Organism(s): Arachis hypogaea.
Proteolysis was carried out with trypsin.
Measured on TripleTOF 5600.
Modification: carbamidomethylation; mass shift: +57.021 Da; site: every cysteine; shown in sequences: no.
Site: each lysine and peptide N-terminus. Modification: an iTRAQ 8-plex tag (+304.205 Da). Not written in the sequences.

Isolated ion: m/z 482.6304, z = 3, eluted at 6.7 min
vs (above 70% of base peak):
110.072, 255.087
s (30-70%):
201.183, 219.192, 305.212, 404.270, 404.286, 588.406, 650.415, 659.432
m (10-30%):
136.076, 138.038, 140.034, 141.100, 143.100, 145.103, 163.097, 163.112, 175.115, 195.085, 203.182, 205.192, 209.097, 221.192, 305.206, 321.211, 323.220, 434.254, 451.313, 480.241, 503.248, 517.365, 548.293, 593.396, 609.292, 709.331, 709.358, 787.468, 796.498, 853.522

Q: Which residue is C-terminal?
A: Lysine, written K.

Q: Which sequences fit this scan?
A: VLAAHGAAK, 0.99

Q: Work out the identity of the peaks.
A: 451.313 y1, 593.396 y3, 650.415 y4, 787.468 y5, 404.286 b1, 517.365 b2, 588.406 b3, 659.432 b4, 796.498 b5, 853.522 b6, 110.072 Imm-H, 305.212 intact tag

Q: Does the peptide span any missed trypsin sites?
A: There are none.